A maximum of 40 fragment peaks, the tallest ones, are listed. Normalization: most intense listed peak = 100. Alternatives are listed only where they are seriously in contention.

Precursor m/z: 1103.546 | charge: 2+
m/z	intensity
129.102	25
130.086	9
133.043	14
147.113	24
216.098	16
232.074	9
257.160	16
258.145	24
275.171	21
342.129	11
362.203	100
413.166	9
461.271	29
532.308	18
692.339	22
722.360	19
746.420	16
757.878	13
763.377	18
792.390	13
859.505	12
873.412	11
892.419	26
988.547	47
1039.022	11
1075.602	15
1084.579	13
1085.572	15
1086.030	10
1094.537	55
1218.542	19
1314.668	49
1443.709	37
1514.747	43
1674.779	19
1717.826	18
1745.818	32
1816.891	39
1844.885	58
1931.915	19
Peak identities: 147.113 [y1], 275.171 [y2], 362.203 [y3], 461.271 [y4], 532.308 [y5], 692.339 [y6], 763.377 [y7], 892.419 [y8], 1218.542 [y11], 1039.022 [y18++], 746.420 [b6], 859.505 [b7], 988.547 [b8], 1314.668 [b11], 1443.709 [b12], 722.360 [b12++], 1514.747 [b13], 757.878 [b13++], 1674.779 [b14], 1745.818 [b15], 873.412 [b15++], 1844.885 [b16], 1931.915 [b17], 129.102 [y1-H2O], 130.086 [y1-NH3], 257.160 [y2-H2O], 258.145 [y2-NH3], 1084.579 [b9-H2O], 1717.826 [a15], 1816.891 [a16], 1094.537 [precursor-H2O++], 216.098 [int(SQ)], 232.074 [int(AC[Carbamidomethyl])], 342.129 [int(PDE)], 413.166 [int(PDEA)], 133.043 [imm C(cam)]
Call: EFSLLRLENPDEAC[Carbamidomethyl]AVSQK
Reliability: 99%
PTMs: carbamidomethylation on C14; Molecular formula: C94H152N26O33S; Calculated mass: 2205.0736 Da; Explained intensity: 95%; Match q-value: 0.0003; Precursor neutral mass: 2205.077 Da; Specificity: one end was not made by the enzyme

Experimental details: The digesting enzyme was trypsin. Peptides were fragmented with HCD and the spectra were recorded on Orbitrap Exploris 480.